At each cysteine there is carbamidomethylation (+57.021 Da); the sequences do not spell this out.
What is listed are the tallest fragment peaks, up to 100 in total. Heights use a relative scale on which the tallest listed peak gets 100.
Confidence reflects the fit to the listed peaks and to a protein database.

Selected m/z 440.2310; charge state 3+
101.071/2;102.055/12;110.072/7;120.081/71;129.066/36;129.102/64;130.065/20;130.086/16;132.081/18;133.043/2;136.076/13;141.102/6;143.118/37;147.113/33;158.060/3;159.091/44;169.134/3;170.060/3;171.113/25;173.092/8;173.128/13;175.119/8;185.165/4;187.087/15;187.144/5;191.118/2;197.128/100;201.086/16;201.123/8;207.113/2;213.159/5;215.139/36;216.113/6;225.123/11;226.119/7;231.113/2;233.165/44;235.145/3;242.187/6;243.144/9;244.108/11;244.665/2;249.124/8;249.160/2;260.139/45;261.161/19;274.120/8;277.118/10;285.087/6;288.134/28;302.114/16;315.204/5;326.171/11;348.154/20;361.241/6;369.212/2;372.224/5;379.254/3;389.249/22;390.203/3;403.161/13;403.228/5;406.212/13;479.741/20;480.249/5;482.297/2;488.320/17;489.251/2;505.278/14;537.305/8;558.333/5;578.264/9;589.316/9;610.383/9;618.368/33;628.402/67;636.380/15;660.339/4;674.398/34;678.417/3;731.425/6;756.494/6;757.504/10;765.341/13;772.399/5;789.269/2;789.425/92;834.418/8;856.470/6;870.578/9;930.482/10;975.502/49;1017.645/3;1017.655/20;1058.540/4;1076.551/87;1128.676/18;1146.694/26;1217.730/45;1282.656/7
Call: EITWDWVNKK
Estimated probability: 0.99
Runners-up: none
Modifications: none
Molecular formula: C62H91N15O17
Monoisotopic mass: 1317.6717 Da
Mass error: -0.4 ppm
Matched intensity: 35%
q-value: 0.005
Measured neutral mass: 1317.671 Da
Order not shown by the fragments: E1-I2, N8-K9
Annotated peaks:
102.055 → a1
129.102 → y1-H2O
130.086 → y1-NH3
147.113 → y1
159.091 → immonium W
215.139 → a2
225.123 → b2-H2O
244.665 → y4^2+
326.171 → b3-H2O
372.224 → y3-NH3
389.249 → y3
403.161 → TWD internal
479.741 → y7-NH3^2+
488.320 → y4
674.398 → y5
772.399 → y6-NH3
789.425 → y6
975.502 → y7
1058.540 → y8-H2O
1076.551 → y8

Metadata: The sample derives from Arabidopsis thaliana. Sample conditions: strain: Col-0; material: root; treatment: biotin 150 µM, 1 h; extract: streptavidin pull-down of biotinylated proteins. Digestion of the proteins employed trypsin. The experiment used Q Exactive HF as its mass spectrometer. Processing: isotope clusters collapsed and converted to charge 1; other peaks left as measured.